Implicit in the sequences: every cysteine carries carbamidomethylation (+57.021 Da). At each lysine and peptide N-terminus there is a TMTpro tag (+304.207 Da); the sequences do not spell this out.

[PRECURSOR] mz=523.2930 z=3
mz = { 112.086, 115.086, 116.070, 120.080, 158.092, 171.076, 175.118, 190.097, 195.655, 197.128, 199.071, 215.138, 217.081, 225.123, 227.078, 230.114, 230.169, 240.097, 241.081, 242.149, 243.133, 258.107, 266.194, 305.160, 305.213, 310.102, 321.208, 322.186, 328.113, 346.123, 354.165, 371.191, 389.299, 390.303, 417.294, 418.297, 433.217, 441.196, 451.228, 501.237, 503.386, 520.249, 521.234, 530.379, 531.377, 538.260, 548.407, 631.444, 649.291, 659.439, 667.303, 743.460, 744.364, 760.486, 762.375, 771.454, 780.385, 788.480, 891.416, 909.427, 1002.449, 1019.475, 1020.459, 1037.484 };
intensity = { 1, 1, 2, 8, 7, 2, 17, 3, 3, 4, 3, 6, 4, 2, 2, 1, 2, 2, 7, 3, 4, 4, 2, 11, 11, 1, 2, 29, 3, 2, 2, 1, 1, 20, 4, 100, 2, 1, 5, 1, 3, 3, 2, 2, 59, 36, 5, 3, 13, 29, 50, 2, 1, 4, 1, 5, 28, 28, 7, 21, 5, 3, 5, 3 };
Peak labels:
mz,ion
175.118,y1
322.186,y2
451.228,y3
538.260,y4
667.303,y5
780.385,y6
909.427,y7
1037.484,y8
418.297,b1
531.377,b2
659.439,b3
788.480,b4
158.092,y1-NH3
305.160,y2-NH3
433.217,y3-H2O
520.249,y4-H2O
521.234,y4-NH3
649.291,y5-H2O
762.375,y6-H2O
891.416,y7-H2O
1019.475,y8-H2O
1020.459,y8-NH3
771.454,b4-NH3
390.303,a1
503.386,a2
631.444,a3
760.486,a4
199.071,int. ES-H2O
215.138,int. EL-CO
217.081,int. ES
225.123,int. EL-H2O
230.114,int. QE-CO
240.097,int. QE-H2O
242.149,int. IQ
243.133,int. EL
258.107,int. QE
328.113,int. ESE-H2O
346.123,int. ESE
371.191,int. IQE
112.086,Imm-R-NH3
120.080,Imm-F
305.213,cleaved tag
Proposed sequence: IIQELESEFR (almost certain)
PTMs: only the fixed ones | Molecular formula: C64[13C]7H115N15[15N]2O22 | Precursor error: -0.4 ppm | Bonds covered: 9 of 9 | Order taken from the database: none

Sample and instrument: Digestion of the proteins employed trypsin. MS/MS acquired on Orbitrap Exploris 480. Fragments with a clear isotope pattern were recalculated as singly charged ions.